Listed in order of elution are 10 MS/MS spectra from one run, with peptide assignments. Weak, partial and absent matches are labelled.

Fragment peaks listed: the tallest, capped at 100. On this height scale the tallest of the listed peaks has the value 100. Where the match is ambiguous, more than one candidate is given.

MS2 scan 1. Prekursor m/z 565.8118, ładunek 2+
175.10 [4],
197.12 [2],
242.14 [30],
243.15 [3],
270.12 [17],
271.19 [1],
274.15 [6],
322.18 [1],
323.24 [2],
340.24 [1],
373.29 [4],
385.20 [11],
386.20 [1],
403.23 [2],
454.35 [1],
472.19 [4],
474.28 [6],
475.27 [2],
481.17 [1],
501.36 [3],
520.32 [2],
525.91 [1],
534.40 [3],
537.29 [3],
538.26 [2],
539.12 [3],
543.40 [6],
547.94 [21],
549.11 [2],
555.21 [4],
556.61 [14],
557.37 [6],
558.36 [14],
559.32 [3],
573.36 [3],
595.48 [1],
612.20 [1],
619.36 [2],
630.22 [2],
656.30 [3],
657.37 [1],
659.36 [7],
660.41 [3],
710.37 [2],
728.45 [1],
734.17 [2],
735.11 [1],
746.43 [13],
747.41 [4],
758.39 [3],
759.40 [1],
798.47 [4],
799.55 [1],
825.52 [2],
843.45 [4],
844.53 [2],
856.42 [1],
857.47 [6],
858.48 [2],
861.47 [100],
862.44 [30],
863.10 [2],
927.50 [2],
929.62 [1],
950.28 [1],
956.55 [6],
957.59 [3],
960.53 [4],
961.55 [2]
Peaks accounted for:
  175.10 y1
  242.14 a2
  270.12 b2
  274.15 y2
  373.29 y3
  385.20 b3
  386.20 b3 iso1
  472.19 b4
  501.36 y4
  555.21 b5-H2O
  556.61 p-H2O(2+)
  558.36 y5
  559.32 y5 iso1
  573.36 b5
  659.36 y6
  660.41 y6 iso1
  746.43 y7
  747.41 y7 iso1
  758.39 b7
  759.40 b7 iso1
  843.45 y8-H2O
  857.47 b8
  858.48 b8 iso1
  861.47 y8
  862.44 y8 iso1
  956.55 b9
  957.59 b9 iso1
  960.53 y9
  961.55 y9 iso1
Peptide call: (cam)-LVDSTGQVVR
Conf.: fairly high
Modified residues: carbamidomethylation on the N-terminus | Formula: C47H83N15O17 | Stretches of unproven order: none

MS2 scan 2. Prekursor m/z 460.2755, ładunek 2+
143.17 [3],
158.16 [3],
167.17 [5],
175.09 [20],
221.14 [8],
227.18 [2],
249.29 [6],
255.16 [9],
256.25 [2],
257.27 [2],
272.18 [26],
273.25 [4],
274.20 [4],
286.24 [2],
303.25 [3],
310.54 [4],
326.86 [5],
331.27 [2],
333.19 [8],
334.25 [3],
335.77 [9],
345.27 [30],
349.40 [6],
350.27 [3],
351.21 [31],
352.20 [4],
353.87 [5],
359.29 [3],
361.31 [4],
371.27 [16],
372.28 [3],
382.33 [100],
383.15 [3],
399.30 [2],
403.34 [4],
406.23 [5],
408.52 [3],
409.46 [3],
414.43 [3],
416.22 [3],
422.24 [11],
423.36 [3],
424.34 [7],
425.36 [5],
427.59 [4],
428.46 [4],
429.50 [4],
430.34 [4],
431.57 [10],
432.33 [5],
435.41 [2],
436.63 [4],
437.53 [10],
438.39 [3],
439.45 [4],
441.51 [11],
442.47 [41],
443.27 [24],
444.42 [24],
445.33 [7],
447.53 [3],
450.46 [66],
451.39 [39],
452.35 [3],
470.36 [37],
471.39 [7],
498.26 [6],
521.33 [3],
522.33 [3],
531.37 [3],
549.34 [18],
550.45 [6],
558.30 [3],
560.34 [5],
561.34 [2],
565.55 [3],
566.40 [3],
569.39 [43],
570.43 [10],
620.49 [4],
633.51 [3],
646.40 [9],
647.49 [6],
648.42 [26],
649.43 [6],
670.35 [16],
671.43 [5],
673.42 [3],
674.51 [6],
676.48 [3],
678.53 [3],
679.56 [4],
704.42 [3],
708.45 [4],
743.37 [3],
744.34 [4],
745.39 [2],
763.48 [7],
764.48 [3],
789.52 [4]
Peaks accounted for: none made
Peptide call: unknown

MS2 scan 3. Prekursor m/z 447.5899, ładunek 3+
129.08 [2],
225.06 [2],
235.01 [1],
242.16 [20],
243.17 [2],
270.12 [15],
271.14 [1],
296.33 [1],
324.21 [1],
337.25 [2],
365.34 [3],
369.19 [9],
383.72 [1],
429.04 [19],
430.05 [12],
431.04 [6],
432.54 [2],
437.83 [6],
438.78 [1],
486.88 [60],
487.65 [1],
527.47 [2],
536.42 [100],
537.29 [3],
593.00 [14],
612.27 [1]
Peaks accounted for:
  242.16 a2 or b4(2+)
  270.12 b2
  337.25 y6(2+)
  369.19 b3
  486.88 y9(2+)
  536.42 y10(2+)
  593.00 y11(2+)
Peptide call: RLVLEGQAAVQ(deam)R
Conf.: very low
Close rivals: RLVLEGQ(deam)AAVQR (very low)

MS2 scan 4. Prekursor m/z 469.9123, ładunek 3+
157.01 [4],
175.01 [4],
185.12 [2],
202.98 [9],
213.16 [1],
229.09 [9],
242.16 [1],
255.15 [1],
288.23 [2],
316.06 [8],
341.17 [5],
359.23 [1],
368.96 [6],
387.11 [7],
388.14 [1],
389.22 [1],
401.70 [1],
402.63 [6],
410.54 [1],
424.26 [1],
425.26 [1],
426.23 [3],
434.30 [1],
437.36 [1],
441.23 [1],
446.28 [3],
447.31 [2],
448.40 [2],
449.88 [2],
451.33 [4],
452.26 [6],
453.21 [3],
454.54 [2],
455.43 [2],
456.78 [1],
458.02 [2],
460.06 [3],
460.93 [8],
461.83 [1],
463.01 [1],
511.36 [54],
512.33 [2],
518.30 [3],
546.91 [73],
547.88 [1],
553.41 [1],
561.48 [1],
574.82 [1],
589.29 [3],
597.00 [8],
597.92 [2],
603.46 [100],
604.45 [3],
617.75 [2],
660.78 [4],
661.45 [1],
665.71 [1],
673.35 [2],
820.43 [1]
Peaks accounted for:
  157.01 y1-H2O
  202.98 b2
  316.06 b3
  387.11 b4
  388.14 b4 iso1
  511.36 y8(2+)
  546.91 y9(2+)
  603.46 y10(2+)
  660.78 y11(2+)
Peptide call: SDIAPELAE(cam)HLR
Conf.: very low
Close rivals: SDIAPE(cam)LAEHLR (very low)

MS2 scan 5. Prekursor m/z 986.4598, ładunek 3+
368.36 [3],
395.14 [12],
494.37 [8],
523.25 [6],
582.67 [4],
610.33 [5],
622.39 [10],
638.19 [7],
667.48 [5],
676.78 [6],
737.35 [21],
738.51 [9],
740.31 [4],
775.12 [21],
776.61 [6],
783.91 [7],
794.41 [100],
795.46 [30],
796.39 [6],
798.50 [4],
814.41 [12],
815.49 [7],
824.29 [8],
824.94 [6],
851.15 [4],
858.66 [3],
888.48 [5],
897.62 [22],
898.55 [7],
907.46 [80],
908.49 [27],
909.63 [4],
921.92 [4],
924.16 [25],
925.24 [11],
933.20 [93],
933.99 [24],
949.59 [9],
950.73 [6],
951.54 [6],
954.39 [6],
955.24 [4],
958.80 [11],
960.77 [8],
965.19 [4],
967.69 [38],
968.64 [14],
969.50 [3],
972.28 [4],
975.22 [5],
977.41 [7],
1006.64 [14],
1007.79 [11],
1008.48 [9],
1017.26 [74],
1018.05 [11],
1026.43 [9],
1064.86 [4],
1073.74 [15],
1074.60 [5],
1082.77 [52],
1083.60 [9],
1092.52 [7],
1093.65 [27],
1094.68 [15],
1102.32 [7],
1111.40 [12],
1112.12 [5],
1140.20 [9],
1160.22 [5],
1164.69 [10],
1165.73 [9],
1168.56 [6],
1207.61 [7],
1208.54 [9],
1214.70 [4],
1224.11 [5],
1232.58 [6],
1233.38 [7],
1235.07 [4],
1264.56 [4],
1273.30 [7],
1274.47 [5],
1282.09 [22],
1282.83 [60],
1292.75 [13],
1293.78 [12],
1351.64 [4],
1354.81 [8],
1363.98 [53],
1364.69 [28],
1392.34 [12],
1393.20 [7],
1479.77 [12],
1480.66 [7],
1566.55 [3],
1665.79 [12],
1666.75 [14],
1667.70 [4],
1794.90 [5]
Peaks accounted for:
  395.14 y3 or b3
  494.37 y4
  523.25 b4
  610.33 b5
  622.39 y5
  667.48 b6
  737.35 y6
  738.51 y6 iso1
  783.91 b14(2+)
  794.41 y7
  795.46 y7 iso1
  814.41 b7
  815.49 b7 iso1
  824.29 b15-H2O(2+)
  888.48 b16-H2O(2+)
  897.62 b16(2+)
  907.46 y8
  908.49 y8 iso1
  924.16 b17-H2O(2+)
  933.20 b17(2+)
  967.69 b18-H2O(2+)
  977.41 b8
  1006.64 y9
  1007.79 y9 iso1
  1017.26 b19-H2O(2+)
  1026.43 b19(2+)
  1073.74 b20-H2O(2+)
  1082.77 b20(2+)
  1092.52 b9
  1093.65 y10
  1094.68 y10 iso1
  1111.40 b21(2+)
  1164.69 y11
  1168.56 b22(2+)
  1207.61 b10
  1232.58 b23(2+)
  1264.56 b11
  1282.09 y24(2+) or b24(2+)
  1292.75 y12
  1293.78 y12 iso1
  1351.64 b12
  1363.98 b25(2+)
  1392.34 b26(2+)
  1479.77 b13
  1480.66 b13 iso1
  1566.55 b14
  1665.79 b15
  1666.75 b15 iso1
Peptide call: (cam)-HVTQSGFYDDGSQSVQASVLGDQVYGR
Conf.: low
Close rivals: H(cam)VTQSGFYDDGSQSVQASVLGDQVYGR (very low)

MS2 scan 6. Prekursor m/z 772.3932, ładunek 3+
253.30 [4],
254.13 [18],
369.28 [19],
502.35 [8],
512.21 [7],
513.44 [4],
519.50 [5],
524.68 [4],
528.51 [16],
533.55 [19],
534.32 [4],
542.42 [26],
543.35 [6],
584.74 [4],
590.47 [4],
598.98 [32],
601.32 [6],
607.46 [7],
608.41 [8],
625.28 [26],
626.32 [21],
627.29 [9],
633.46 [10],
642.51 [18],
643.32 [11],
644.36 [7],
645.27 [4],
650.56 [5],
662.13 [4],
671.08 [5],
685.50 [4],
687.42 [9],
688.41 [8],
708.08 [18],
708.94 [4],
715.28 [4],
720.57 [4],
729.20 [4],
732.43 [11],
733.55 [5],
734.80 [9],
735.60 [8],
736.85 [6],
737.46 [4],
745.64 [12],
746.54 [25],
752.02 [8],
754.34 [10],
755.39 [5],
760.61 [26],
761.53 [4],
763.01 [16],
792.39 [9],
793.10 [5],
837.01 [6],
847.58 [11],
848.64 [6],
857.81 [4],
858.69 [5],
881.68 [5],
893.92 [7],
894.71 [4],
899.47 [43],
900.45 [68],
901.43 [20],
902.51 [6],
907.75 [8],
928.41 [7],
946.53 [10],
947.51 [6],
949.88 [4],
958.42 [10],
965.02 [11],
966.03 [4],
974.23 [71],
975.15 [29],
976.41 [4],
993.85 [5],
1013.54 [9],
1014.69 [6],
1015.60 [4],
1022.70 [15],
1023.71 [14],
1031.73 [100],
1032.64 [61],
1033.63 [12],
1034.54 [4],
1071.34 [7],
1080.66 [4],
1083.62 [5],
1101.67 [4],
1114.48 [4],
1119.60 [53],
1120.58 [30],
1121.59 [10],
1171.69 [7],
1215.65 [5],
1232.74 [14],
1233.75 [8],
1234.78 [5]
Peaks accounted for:
  254.13 b2
  369.28 b3
  502.35 y4
  542.42 b10(2+)
  598.98 b11(2+)
  601.32 y5
  625.28 b6
  642.51 b12(2+)
  685.50 y12(2+)
  732.43 y6
  733.55 y6 iso1
  734.80 b14(2+)
  754.34 b7-H2O
  792.39 b15(2+)
  847.58 y7
  848.64 y7 iso1
  881.68 y16(2+)
  928.41 b9-H2O
  946.53 b9
  947.51 b9 iso1
  958.42 b18(2+) or y8-NH3
  965.02 y18-H2O(2+)
  974.23 y18(2+)
  1022.70 y19-H2O(2+)
  1031.73 y19(2+)
  1083.62 b10
  1119.60 y10
  1120.58 y10 iso1
  1232.74 y11
  1233.75 y11 iso1
Peptide call: RPN(deam)GQAFSSHLSGQDMVTLLR
Conf.: fairly high
Modified residues: deamidation on N3 | Formula: C98H159N31O32S | Protein: Encapsulin nanocompartment protein Rv1762c (Rv1762c, O06797) | Stretches of unproven order: R1-P2, G4-Q5, F7-S9, G13-Q14, T18-R21

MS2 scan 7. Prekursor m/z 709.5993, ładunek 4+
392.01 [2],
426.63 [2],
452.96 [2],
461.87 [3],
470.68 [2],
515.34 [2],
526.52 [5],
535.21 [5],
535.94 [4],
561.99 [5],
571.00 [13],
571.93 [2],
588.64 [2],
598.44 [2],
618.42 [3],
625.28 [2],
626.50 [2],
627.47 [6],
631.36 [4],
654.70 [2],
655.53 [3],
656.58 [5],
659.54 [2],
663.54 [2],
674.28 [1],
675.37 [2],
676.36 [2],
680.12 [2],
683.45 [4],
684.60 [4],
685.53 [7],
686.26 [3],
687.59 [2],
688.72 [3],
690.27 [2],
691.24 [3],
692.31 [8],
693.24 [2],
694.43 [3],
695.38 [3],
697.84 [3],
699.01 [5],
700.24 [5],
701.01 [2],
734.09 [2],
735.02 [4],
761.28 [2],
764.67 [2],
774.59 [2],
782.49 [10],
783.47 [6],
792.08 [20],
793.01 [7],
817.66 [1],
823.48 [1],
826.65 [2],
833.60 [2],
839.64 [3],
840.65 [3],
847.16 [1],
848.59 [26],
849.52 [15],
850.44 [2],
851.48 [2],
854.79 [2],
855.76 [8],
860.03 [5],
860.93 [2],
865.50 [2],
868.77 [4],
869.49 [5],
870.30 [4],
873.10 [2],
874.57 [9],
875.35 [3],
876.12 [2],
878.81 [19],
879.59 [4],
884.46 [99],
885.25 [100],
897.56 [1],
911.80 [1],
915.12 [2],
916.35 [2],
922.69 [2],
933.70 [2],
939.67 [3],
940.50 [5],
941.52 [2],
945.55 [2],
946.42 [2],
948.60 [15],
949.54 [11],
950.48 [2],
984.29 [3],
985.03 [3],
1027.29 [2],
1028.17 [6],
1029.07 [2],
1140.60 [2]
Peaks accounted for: none made
Peptide call: unidentified

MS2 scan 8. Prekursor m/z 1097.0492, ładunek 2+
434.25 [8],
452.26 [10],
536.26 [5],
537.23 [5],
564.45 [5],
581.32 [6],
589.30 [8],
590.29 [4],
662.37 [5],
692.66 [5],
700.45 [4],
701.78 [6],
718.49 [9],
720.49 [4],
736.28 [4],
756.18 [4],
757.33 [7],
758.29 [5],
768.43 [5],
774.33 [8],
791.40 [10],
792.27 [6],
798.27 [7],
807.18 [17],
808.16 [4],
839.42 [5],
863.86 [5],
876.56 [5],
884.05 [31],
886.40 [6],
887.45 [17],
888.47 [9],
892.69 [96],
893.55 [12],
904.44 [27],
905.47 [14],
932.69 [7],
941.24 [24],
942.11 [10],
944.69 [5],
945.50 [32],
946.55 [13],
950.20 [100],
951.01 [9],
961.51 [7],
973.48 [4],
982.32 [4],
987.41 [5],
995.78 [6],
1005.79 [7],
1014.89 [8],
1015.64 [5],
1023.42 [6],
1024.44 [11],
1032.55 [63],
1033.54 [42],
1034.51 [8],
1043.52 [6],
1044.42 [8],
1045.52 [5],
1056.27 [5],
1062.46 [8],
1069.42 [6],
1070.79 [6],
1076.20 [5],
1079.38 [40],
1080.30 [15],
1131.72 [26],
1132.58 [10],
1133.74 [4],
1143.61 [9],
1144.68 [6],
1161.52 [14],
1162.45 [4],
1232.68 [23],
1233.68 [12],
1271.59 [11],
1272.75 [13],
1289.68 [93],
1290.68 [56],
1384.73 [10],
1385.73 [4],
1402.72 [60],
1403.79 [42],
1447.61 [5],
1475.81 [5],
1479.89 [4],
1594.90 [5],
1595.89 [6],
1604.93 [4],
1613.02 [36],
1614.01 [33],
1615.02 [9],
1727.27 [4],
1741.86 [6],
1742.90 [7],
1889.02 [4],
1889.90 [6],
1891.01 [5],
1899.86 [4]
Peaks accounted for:
  434.25 y4-H2O
  452.26 y4
  581.32 b5
  589.30 y5
  590.29 y5 iso1
  700.45 y6-H2O
  718.49 y6
  774.33 b7-NH3
  791.40 b7
  792.27 b7 iso1
  807.18 y16(2+)
  876.56 a8
  886.40 b8-H2O
  887.45 b8-NH3
  888.47 y8
  892.69 y18(2+)
  904.44 b8
  905.47 b8 iso1
  941.24 y19-H2O(2+)
  945.50 y9
  946.55 y9 iso1
  950.20 y19(2+)
  961.51 b9
  1032.55 y10
  1033.54 y10 iso1
  1062.46 b10
  1131.72 y11
  1132.58 y11 iso1
  1143.61 b11-H2O
  1161.52 b11
  1162.45 b11 iso1
  1232.68 y12
  1233.68 y12 iso1
  1271.59 y13-H2O
  1289.68 y13
  1290.68 y13 iso1
  1384.73 y14-H2O
  1402.72 y14
  1403.79 y14 iso1
  1475.81 b15
  1594.90 y16-H2O
  1595.89 y16-NH3
  1604.93 b16
  1613.02 y16
  1614.01 y16 iso1
  1741.86 b17
  1742.90 b17 iso1
  1889.02 b18
  1889.90 b18 iso1
Peptide call: FFN(deam)GNPILGTVSGGLEHFTGK
Conf.: fairly high
Modified residues: deamidation on N3 | Formula: C101H149N25O30 | Stretches of unproven order: G4-N5, P6-I7, G14-L15, T19-K21

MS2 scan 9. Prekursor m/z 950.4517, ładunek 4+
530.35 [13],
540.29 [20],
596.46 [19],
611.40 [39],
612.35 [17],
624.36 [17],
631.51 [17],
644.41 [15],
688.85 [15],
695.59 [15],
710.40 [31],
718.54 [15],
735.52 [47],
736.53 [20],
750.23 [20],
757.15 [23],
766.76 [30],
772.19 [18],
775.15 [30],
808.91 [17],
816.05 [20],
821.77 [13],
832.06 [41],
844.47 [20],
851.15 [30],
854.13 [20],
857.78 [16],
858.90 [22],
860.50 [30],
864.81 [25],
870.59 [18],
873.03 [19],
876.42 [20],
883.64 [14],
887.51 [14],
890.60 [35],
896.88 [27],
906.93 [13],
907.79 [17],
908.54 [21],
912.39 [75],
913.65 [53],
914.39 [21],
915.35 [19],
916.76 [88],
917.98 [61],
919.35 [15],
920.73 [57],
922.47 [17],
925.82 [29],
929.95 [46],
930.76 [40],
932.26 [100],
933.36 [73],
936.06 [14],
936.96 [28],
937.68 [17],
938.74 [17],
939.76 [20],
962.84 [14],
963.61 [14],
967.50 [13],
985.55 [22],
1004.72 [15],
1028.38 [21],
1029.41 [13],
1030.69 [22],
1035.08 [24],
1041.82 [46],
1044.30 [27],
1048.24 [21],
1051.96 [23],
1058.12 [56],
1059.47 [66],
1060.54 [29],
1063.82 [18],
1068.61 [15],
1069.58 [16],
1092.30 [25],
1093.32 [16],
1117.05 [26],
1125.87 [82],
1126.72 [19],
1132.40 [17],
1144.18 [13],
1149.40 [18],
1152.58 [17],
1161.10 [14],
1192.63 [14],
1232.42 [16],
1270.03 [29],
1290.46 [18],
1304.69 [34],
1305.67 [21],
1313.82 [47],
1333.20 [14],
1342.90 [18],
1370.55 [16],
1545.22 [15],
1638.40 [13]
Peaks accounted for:
  611.40 y5
  612.35 y5 iso1
  631.51 b12(2+)
  688.85 b13(2+)
  710.40 y6
  775.15 b15(2+)
  912.39 y8
  919.35 b8
  929.95 b17(2+)
  1044.30 y18(2+)
  1059.47 y9
  1060.54 y9 iso1
  1125.87 y19(2+)
  1161.10 y20(2+)
  1232.42 b23(2+)
  1304.69 y23(2+)
  1313.82 b24(2+)
Peptide call: KAENYLISTGIADTAYFGAEAEFYIFDSVSFDSR as its M+1 isotope
Conf.: low

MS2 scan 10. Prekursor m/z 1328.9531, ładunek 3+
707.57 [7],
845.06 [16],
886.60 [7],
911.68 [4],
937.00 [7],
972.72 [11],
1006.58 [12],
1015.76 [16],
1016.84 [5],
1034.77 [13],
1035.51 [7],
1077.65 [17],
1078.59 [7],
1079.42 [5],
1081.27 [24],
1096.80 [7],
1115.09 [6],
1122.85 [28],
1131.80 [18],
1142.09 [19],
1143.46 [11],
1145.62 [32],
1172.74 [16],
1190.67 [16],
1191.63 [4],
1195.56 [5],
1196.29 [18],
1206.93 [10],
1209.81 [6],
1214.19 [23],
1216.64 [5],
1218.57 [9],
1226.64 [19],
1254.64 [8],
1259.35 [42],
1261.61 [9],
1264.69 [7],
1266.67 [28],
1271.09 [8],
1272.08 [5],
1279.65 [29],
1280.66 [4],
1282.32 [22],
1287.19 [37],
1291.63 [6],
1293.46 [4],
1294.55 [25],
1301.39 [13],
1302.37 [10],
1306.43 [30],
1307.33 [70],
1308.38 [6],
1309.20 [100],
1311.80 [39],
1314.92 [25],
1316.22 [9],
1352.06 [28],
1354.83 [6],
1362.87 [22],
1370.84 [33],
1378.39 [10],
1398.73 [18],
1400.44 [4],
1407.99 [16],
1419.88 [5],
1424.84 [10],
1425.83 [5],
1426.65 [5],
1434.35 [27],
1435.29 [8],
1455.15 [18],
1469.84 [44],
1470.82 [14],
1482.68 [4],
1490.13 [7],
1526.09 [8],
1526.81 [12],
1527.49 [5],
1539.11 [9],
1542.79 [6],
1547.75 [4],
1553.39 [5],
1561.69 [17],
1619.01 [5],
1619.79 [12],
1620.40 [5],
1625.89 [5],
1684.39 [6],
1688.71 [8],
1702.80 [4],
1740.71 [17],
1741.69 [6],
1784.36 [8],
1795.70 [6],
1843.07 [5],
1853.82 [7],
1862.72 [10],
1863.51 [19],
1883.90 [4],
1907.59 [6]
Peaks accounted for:
  1006.58 y10
  1077.65 y11
  1078.59 y11 iso1
  1143.46 b21(2+)
  1190.67 y12
  1191.63 y12 iso1
  1206.93 y22(2+)
  1216.64 b22(2+)
  1271.09 y23(2+)
  1306.43 y24(2+)
  1424.84 y14
  1425.83 y14 iso1
  1426.65 b14-H2O
  1434.35 y27(2+)
  1455.15 b26(2+)
  1469.84 y28(2+)
  1490.13 b27(2+)
  1526.09 y29(2+)
  1547.75 b28(2+)
  1561.69 y30(2+)
  1619.79 y31(2+)
  1688.71 b16
  1740.71 b32(2+) or y33(2+)
  1784.36 b33(2+)
  1862.72 y35(2+)
Peptide call: LM(ox)DENEDAIAAALAEDLDRN(deam)PFEAYLADIATTSAEAK
Conf.: medium

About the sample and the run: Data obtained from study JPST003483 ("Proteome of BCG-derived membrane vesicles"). This sample is of Mycobacterium tuberculosis variant bovis BCG origin. Sample conditions: strain: BCG; material: membrane vesicles; extract: SDS-PAGE in-gel tryptic digest. For digestion, trypsin was used. The instrument was LTQ Orbitrap Velos Pro. Fragment tolerance: 0.5 m/z.